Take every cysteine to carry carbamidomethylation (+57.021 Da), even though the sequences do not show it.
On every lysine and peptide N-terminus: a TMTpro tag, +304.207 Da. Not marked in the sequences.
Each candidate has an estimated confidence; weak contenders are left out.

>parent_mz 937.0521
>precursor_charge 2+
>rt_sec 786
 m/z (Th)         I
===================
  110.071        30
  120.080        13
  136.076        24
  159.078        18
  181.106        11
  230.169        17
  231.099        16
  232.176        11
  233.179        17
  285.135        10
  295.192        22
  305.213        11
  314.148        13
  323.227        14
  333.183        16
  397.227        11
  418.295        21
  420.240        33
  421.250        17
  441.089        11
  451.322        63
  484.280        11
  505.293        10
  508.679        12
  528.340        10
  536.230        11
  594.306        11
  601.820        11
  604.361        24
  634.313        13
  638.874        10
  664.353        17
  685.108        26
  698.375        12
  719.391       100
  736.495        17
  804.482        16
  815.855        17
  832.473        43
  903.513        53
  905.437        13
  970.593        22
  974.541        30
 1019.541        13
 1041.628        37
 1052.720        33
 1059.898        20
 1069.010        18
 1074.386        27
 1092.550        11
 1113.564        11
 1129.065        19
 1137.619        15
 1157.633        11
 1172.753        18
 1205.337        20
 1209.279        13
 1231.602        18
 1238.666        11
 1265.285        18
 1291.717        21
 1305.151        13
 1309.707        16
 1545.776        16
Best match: DLADLAAYTALK [secure]
Mods: only the fixed ones; Share of listed intensity explained: 41%; Bond coverage: 10 of 11; From protein: Laminin subunit alpha-5 (LAMA5, O15230); Protein positions: 2752-2763; Residues the ladder does not order: L2-A3
Fragment assignments:
ion	m/z
b4	719.391
y1	451.322
b6	903.513
b5	832.473
y7	1041.628
b1	420.240
b7	974.541
b3	604.361
immonium Y	136.076
y6	970.593
y4	736.495
b10	1309.707
a5	804.482
b8	1137.619
intact tag	305.213
b9	1238.666

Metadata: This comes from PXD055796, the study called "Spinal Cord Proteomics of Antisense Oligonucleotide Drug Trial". The origin of the sample is Homo sapiens. Sample details: run type: fraction series; material: spinal cord tissue; extract: high-pH reversed-phase peptide fraction; fraction: 06. The digesting enzyme was trypsin. Fragmentation was carried out by HCD, with Orbitrap Astral as the instrument.